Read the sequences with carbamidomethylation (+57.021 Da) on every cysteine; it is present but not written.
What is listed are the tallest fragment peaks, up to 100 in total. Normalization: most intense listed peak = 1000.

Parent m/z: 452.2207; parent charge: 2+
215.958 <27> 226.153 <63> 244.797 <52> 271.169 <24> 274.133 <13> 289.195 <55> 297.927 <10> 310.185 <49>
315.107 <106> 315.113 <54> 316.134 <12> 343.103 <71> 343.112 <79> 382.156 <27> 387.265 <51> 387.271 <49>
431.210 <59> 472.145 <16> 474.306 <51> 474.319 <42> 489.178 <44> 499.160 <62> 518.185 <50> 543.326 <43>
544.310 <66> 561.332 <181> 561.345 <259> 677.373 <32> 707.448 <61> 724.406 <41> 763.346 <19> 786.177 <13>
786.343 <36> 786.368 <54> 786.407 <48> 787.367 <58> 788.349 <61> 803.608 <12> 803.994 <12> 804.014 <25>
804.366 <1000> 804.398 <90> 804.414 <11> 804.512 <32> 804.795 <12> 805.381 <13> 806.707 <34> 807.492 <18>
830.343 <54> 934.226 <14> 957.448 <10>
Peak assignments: y3 +VLR = 387.271, y4 +S = 474.306, y5 +S = 561.332, y6 +Y(+79.97) = 804.366, b2 +VY(+79.97) = 343.103, y5-18 = 543.326, y5-17 = 544.310, y6-18 = 786.343, b4-18 = 499.160, a2 = 315.113
Best match: VY(+79.97)SSVLR [0.99]
Formula: C37H63N10O14P; Error: +0.6 ppm; Matched intensity: 48%; Cleavages seen: 4 of 6; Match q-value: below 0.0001; Protein: Vacuolar fusion protein CCZ1 homolog (CCZ1, P86791); Species: Homo sapiens; Neutral mass: 902.427 Da

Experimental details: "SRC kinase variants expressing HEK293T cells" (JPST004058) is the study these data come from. Taxon: Homo sapiens. Proteins were digested with trypsin.